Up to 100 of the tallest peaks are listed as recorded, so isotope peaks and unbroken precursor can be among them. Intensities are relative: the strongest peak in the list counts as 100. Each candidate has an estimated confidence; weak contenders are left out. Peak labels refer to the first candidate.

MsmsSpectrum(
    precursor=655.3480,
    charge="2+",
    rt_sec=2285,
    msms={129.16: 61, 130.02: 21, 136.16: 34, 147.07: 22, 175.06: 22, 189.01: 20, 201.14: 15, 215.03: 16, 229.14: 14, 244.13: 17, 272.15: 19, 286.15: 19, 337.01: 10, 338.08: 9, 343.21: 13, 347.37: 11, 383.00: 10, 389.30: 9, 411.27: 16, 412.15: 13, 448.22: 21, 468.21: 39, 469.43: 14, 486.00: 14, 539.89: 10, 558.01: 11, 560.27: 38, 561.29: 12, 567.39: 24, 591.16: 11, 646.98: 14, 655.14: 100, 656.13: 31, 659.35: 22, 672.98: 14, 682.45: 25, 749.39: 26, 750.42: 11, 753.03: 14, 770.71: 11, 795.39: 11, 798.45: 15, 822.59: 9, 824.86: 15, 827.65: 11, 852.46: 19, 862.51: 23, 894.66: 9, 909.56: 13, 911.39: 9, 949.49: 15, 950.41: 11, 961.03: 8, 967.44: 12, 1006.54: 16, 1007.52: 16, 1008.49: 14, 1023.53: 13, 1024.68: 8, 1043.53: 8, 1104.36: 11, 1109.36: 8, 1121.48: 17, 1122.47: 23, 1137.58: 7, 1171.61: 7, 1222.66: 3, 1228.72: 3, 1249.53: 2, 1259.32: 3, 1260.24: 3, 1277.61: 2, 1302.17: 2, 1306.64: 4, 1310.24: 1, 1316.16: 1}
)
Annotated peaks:
| m/z | ion |
|---|---|
| 147.07 | y1 |
| 448.22 | y4 |
| 749.39 | y7 |
| 862.51 | y8 |
| 949.49 | y9 |
| 1006.54 | y10 |
| 1121.48 | y11 |
| 1222.66 | y12 |
| 189.01 | b2 |
| 129.16 | y1-H2O |
| 229.14 | y2-NH3 |
| 286.15 | b3-H2O |
| 750.42 | y7 iso1 |
| 950.41 | y9 iso1 |
Proposed sequence: STN[Deamidated]GSLSTLTTVK
Certainty: 0.98
Other contenders: none
Modifications: deamidation on N3 | Calculated mass: 1308.6773 Da | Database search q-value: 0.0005 | Neutral mass: 1308.681 Da

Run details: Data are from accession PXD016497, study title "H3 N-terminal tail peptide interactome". Organism(s): Xenopus laevis. Sample conditions: material: egg extract; extract: biotinylated H3.3 N-terminal tail peptide pull-down, streptavidin beads. The peptides result from digestion with trypsin. Instrument: Orbitrap Fusion (fragmentation by HCD). Expect fragment mass errors of up to 0.5 m/z.